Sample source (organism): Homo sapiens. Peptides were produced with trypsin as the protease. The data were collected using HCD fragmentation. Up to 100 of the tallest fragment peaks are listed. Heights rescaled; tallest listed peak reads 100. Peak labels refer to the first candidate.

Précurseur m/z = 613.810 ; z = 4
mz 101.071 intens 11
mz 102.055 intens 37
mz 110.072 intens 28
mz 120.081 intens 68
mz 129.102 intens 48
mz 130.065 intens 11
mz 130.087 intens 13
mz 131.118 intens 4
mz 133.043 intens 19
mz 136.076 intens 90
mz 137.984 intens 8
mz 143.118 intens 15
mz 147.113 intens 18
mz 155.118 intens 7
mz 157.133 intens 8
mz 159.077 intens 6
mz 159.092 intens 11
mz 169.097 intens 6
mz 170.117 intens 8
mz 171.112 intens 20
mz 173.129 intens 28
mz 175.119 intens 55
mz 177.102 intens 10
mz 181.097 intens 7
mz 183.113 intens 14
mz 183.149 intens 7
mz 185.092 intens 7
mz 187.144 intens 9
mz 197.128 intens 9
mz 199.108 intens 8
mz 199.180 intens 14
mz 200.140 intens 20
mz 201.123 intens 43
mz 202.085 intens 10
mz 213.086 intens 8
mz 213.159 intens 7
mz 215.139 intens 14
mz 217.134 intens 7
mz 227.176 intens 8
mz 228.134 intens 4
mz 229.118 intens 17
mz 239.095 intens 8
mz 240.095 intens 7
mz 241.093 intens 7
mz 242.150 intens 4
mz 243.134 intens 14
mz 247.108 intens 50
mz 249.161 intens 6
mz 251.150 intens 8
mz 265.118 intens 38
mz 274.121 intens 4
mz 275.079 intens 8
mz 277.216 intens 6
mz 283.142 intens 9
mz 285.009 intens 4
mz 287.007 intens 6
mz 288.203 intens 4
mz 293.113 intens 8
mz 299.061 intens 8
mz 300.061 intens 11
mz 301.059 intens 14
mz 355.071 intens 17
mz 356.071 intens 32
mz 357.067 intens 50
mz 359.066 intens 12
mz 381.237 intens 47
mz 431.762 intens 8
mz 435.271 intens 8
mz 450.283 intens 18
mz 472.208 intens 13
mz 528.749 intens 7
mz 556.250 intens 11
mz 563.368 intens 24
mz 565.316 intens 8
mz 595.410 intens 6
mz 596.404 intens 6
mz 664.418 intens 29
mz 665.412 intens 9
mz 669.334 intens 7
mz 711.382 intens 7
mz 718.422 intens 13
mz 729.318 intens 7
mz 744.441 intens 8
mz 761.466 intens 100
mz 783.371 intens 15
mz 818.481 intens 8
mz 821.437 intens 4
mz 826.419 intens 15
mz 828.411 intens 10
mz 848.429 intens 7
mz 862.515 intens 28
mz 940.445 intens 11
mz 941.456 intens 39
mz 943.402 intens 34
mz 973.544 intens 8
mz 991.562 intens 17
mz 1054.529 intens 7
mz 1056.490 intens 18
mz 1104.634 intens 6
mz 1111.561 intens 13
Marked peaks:
102.06	a1
110.07	imm H
120.08	imm F
133.04	imm C(cam)
136.08	imm Y
175.12	y1
217.13	y3-NH3++
265.12	a2
293.11	b2
381.24	y6++
431.76	y7++
450.28	y3
563.37	y4
664.42	y5
744.44	y6-NH3
761.47	y6
821.44	y14-H2O++
862.52	y7
973.54	y8-H2O
991.56	y8
1104.63	y9
Call: EYLC(cam)NLHGFVDIETPTLFKR (highly likely)
Molecular formula: C112H170N28O32S | Calculated mass: 2451.2257 Da | Bond coverage: 9 of 19